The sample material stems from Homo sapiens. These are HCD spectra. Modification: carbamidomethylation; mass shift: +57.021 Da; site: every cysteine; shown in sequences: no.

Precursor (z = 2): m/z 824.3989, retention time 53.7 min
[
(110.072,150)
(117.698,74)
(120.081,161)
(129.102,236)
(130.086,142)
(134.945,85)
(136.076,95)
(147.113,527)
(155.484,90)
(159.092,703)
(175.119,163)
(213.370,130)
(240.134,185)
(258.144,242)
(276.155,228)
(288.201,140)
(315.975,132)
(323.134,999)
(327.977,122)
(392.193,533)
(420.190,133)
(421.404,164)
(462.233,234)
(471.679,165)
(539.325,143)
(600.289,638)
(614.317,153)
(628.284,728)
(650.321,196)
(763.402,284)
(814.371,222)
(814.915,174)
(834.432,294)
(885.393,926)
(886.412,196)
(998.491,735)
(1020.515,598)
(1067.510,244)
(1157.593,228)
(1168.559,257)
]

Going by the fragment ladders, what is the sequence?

Charge 2+ and m/z 824.3989 put the neutral mass of the precursor at 1646.783 Da.

y ions: C-terminus first, starting mass water plus a proton (19.018):
y1 147.113: +128.095 = K
y2 276.155: +129.042 = E
y3 462.233: +186.078 = W
y5 650.321: +188.088 = a gap, perhaps S + T
y6 763.402: +113.081 = L/I
y7 834.432: +71.030 = A
y8 1020.515: +186.083 = W
y9 1157.593: +137.078 = H
How far from the last y ion to MH+? 490.20 = a gap that this step does not resolve

b ladder from the N-terminus, baseline proton = 1.007:
b? 323.134: +322.127 = a gap that this step does not resolve
b? 420.190: +97.056 = P
b? 628.284: +208.094 = a gap, perhaps A + H
b? 814.371: +186.087 = W
b? 885.393: +71.022 = A
b? 998.491: +113.098 = L/I

Joining the ladders at b 420.190 and y 1157.593: 71.01 = A

From these steps alone: <gap 322.127>PAHWAL<gap 188.088>WEK. Mass does not tell L from I, so L stands for either.

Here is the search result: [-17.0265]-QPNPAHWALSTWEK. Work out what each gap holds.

[-17.0265]-QPN weighs 322.128, for the gap of 322.127.
ST weighs 188.080, for the gap of 188.088.
Total: 1646.784 Da calculated, 1646.783 Da from the precursor.

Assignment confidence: 0.99
Fragment assignments: 147.113 = y1, 276.155 = y2, 462.233 = y3, 650.321 = y5, 763.402 = y6, 834.432 = y7, 1020.515 = y8, 1157.593 = y9, 323.134 = b3, 420.190 = b4, 628.284 = b6, 814.371 = b7, 885.393 = b8, 998.491 = b9, 129.102 = y1-18, 130.086 = y1-17, 258.144 = y2-18, 1067.510 = b10-18, 1168.559 = b11-18, 392.193 = a4, 600.289 = a6, 110.072 = imm H, 159.092 = imm W